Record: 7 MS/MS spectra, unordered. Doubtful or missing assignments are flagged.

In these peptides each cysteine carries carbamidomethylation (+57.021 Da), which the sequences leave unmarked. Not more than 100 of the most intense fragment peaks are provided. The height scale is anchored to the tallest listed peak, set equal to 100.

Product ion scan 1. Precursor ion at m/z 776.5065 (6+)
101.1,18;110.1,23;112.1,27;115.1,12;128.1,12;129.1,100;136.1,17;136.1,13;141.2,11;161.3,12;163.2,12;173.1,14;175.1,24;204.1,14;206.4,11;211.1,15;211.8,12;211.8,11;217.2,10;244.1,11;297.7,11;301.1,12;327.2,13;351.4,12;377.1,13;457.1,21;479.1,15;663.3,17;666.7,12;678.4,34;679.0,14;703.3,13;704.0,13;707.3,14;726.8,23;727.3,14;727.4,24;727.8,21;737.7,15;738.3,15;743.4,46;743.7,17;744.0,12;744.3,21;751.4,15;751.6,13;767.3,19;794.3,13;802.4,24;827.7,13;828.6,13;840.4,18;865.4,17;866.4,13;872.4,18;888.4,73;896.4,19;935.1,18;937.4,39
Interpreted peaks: no assignments
Best candidate: no reliable match

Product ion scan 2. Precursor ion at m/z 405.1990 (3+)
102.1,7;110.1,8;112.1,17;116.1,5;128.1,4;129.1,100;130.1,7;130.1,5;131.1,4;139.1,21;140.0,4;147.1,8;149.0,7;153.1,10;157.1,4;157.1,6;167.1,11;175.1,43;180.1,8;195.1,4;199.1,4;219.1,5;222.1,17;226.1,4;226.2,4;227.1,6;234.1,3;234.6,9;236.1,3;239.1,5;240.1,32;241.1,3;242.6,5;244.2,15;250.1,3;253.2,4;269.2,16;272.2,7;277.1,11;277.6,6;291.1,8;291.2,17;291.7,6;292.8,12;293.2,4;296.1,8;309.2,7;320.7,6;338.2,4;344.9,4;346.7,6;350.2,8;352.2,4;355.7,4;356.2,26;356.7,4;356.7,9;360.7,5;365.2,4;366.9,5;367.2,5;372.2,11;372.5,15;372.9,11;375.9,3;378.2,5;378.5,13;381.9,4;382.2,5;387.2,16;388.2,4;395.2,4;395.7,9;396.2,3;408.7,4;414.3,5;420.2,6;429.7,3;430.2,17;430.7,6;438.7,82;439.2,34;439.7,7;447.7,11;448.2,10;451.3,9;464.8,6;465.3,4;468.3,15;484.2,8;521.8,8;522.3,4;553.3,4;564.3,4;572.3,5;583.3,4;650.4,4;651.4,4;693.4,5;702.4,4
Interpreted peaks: 175.1 -> y1, 372.2 -> y6++, 414.3 -> b3, 572.3 -> b5, 244.2 -> y2-H3PO4, 240.1 -> b2-H2O
Best candidate: KERGTSRGS(ph)R
Probability: 0.65
Lower-ranked matches: KERGTS(ph)RGSR (0.25); KERGT(ph)SRGSR (0.10)

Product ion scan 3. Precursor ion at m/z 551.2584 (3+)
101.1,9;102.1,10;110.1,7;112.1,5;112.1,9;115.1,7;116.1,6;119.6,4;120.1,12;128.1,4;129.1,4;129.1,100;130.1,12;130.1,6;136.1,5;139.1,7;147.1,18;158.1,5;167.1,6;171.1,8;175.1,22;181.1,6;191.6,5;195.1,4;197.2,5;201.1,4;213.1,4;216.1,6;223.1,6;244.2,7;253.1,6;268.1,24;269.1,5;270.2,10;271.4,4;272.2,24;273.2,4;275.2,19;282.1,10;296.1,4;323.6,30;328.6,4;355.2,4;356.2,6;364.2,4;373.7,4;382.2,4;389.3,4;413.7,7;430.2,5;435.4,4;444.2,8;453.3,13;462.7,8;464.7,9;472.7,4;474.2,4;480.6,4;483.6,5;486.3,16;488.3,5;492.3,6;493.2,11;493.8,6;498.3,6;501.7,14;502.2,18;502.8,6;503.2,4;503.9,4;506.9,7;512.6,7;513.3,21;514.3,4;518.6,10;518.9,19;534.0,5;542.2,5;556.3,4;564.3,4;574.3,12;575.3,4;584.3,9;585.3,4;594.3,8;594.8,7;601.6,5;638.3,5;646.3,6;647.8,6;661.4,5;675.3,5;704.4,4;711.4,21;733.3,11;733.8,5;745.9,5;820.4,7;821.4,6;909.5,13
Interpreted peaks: no assignments
Best candidate: no confident match

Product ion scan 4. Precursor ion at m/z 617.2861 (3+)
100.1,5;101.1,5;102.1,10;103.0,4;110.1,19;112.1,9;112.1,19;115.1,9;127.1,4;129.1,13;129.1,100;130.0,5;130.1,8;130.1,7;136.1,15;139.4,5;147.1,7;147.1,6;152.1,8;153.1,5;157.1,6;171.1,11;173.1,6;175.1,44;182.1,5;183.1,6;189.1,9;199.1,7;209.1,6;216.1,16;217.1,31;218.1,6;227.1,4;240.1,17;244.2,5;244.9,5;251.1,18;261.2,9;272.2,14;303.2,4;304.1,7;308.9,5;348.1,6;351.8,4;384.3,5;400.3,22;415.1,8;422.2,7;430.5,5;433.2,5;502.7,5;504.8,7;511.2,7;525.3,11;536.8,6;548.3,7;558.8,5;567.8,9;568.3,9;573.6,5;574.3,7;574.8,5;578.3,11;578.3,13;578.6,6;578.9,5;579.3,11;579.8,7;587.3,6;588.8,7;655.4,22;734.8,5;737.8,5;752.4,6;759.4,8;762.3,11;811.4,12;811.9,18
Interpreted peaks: 175.1 -> y1, 811.9 -> y14-H3PO4++, 227.1 -> b2-H2O, 102.1 -> a1, 217.1 -> a2, 304.1 -> a3
Best candidate: EDSFSLEKQT(ph)M(ox)LIGR
Probability: 0.40
Lower-ranked matches: EDSFS(ph)LEKQTM(ox)LIGR (0.30); EDS(ph)FSLEKQTM(ox)LIGR (0.15)

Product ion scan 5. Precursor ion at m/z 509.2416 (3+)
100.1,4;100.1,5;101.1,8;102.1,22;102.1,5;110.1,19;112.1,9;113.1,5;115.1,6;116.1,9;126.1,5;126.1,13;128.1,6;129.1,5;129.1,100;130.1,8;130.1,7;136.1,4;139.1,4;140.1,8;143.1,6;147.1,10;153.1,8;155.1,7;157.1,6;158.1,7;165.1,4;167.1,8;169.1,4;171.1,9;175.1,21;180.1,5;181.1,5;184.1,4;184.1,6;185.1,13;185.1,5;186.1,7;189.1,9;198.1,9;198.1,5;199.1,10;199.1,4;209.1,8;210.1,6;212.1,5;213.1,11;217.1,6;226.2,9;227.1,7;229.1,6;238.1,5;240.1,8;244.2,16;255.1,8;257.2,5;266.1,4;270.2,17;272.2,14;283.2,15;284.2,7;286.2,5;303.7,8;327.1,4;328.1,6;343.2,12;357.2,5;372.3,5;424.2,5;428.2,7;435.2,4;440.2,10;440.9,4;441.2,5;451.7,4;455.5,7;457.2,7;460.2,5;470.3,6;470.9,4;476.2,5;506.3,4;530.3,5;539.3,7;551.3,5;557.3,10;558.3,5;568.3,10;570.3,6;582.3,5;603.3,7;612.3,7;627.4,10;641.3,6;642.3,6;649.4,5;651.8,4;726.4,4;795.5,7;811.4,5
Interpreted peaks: no assignments
Best candidate: no peptide assigned

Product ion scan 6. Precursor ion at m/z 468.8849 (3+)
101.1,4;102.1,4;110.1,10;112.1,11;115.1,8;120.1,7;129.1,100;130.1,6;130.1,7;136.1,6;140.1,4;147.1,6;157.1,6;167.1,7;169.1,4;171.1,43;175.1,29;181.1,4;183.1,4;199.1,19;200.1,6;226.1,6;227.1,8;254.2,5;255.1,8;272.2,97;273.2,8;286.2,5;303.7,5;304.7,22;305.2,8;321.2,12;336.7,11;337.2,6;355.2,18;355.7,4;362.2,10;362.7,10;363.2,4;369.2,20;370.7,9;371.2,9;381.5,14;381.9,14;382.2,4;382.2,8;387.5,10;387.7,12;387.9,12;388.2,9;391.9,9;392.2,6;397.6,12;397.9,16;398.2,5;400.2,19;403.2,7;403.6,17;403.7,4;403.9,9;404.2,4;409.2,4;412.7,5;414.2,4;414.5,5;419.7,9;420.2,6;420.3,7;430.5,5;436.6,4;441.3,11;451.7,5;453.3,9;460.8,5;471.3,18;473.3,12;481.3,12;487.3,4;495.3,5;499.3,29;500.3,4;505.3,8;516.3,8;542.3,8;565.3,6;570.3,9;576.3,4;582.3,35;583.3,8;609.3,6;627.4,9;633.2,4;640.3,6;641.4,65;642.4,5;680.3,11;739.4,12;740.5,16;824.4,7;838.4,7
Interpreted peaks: 175.1 -> y1, 272.2 -> y2, 453.3 -> y3, 227.1 -> y3++, 680.3 -> y5, 355.2 -> y3-H3PO4, 582.3 -> y5-H3PO4, 226.1 -> b2-H3PO4, 400.2 -> b4-H3PO4, 499.3 -> b5-H3PO4, 627.4 -> b6-H3PO4, 371.2 -> b7-H3PO4++, 129.1 -> a1, 500.3 -> b5-H3PO4 isotope, 583.3 -> y5-H3PO4 isotope
Best candidate: RS(ph)SSVKNIT(ph)PR
Probability: 0.40
Lower-ranked matches: RSSS(ph)VKNIT(ph)PR (0.35); RSS(ph)SVKNIT(ph)PR (0.25)

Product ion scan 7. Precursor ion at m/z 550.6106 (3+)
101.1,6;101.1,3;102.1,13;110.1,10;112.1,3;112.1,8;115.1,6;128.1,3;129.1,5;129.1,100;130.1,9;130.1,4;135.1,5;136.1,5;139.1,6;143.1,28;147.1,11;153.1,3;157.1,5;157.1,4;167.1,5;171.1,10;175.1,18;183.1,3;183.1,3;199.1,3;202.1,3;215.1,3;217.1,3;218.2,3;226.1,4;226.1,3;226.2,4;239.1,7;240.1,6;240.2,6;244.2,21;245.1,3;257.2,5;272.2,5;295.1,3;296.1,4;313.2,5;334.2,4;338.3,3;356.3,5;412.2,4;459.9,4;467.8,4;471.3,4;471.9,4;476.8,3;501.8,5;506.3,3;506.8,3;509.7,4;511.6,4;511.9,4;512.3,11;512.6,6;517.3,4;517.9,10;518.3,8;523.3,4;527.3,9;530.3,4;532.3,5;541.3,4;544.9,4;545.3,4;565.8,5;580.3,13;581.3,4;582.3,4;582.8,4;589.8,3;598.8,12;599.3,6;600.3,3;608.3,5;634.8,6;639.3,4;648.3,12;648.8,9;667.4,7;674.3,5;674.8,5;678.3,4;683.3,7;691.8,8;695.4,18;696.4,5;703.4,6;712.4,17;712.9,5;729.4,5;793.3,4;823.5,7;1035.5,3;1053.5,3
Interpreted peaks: 147.1 -> y1, 244.2 -> y2, 143.1 -> b2, 356.3 -> b4, 471.3 -> b5, 712.4 -> b8, 129.1 -> y1-H2O, 639.3 -> y6-H3PO4, 598.8 -> y12-H3PO4++, 115.1 -> a2, 517.9 -> precursor-H3PO4+++
Best candidate: AAGRDVAAEAVARS(ph)PK via the M+1 peak
Probability: 0.80

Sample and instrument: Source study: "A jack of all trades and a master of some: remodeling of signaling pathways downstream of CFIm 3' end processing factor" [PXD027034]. The sample derives from Homo sapiens. Spectra were acquired on Q Exactive HF. Expect fragment mass errors of up to 0.5 m/z.